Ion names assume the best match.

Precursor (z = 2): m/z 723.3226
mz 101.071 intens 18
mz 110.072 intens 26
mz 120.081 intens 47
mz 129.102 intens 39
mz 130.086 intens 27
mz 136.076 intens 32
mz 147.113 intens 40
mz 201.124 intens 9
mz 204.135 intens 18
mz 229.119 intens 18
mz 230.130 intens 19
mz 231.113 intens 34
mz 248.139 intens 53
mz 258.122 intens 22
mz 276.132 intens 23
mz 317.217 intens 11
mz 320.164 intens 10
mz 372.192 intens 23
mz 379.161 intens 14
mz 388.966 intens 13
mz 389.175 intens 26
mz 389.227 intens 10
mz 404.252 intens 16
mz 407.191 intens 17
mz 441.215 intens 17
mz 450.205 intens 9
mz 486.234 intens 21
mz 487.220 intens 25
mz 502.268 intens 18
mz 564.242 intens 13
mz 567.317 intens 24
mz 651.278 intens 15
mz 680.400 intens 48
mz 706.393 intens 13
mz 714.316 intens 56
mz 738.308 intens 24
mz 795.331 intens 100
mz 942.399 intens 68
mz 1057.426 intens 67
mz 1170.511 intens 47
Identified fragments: y1 = 147.11; y3 = 379.16; y4 = 450.21; y5 = 564.24; y6 = 651.28; y7 = 738.31; y8 = 795.33; y9 = 942.40; y10 = 1057.43; b2 = 276.13; y1-H2O = 129.10; y1-NH3 = 130.09; b2-H2O = 258.12; b3-NH3 = 372.19; b4-H2O = 486.23; b4-NH3 = 487.22; a1 = 101.07; a2 = 248.14; parent-H2O^2 = 714.32; LD-CO internal = 201.12; LD internal = 229.12; immonium F = 120.08
Shortlist: {"QFLDFGSSNACEK": 0.99}
PTMs: none; Chemical formula: C62H92N16O22S; Backbone bonds with an ion: 10 of 12; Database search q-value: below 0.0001; Protein: [Pyruvate dehydrogenase (acetyl-transferring)] kinase isozyme 2, mitochondrial (Pdk2, Q9JK42); Taxon: Mus musculus; Observed mass: 1444.631 Da

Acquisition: This sample is of Mus musculus origin. Sample conditions: strain: C57BL/10J; extract: SDS lysate, MED FASP LysC and trypsin digest. Cleavage enzyme: trypsin. Spectra were acquired by HCD fragmentation; the instrument was Q Exactive HF.